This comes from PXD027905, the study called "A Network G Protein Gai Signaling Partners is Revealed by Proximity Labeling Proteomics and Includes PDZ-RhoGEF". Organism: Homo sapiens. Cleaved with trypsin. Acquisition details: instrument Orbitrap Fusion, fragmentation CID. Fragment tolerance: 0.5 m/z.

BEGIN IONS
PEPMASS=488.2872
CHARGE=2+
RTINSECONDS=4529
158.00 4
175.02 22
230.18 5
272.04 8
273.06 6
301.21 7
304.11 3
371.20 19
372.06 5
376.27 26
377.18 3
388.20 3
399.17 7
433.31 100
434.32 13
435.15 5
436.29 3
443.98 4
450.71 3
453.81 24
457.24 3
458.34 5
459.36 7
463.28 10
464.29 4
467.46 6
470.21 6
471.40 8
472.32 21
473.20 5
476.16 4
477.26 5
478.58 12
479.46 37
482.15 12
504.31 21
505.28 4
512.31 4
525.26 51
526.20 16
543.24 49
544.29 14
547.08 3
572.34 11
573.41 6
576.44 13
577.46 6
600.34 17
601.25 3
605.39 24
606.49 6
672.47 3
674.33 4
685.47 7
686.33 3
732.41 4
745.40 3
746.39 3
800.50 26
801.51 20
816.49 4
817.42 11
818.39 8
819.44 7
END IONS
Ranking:
1) [Acetyl]-SAAVTAGK[TMT6plex] - 0.99
Molecular formula: C39[13C]4H75N10[15N]O14
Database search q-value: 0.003
Protein: Serine/threonine-protein kinase PLK1 (PLK1, P53350)
Residues: 2-9
Species: Homo sapiens
Stretches of unproven order: S1-A2
Fragment annotation:
mz,ion
376.27,y1
433.31,y2
504.31,y3
605.39,y4
388.20,y6++
272.04,b3
371.20,b4
472.32,b5
543.24,b6
600.34,b7
525.26,b6-H2O
572.34,a7
479.46,prec-H2O++
372.06,b4 M+1
377.18,y1 M+1
434.32,y2 M+1
473.20,b5 M+1
505.28,y3 M+1
526.20,b6-H2O M+1
544.29,b6 M+1
601.25,b7 M+1
606.49,y4 M+1